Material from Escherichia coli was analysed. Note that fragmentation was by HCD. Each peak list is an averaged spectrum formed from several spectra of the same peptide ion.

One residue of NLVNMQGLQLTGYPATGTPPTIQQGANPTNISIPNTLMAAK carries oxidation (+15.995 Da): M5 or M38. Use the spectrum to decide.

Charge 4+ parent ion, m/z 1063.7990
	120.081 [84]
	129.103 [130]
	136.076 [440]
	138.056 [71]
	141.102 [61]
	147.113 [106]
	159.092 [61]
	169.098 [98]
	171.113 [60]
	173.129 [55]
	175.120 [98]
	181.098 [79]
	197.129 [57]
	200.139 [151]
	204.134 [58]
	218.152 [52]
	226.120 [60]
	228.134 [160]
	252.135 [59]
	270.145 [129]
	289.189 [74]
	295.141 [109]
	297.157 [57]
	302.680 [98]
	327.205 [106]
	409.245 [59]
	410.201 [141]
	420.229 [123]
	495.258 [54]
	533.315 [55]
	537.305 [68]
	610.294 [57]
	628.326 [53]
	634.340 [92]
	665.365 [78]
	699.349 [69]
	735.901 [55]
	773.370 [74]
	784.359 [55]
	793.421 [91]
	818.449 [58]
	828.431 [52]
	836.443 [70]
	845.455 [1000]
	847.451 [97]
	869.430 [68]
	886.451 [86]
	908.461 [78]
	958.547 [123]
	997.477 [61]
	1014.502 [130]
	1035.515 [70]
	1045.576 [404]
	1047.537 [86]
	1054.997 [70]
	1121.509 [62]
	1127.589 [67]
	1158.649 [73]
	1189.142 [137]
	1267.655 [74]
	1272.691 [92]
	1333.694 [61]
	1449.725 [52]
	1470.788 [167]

The site turns out to be M5: NLVNM[Oxidation]QGLQLTGYPATGTPPTIQQGANPTNISIPNTLMAAK. M5, not M38, is consistent with y8 at 845.455, y10 at 1045.576 and y14 at 1470.788.

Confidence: confident
Peak assignments: 129.103: y1-H2O, 136.076: Y immonium, 141.102: int PA-CO, 147.113: y1, 169.098: int PA, 171.113: int GL, 200.139: a2, 218.152: y2, 228.134: b2, 252.135: int PAT-H2O, 270.145: int PAT, 289.189: y3, 327.205: b3, 409.245: int PPTI, 420.229: y4, 533.315: y5, 537.305: int PPTIQ, 628.326: y12-NH3++, 665.365: int PPTIQQ, 735.901: y14++, 773.370: b7, 828.431: y16++, 845.455: y8, 869.430: b8-NH3, 886.451: b8, 958.547: y9, 997.477: b9-NH3, 1014.502: b9, 1045.576: y10, 1127.589: b10, 1158.649: y11, 1189.142: y23++, 1267.655: b12-H2O, 1272.691: y12, 1470.788: y14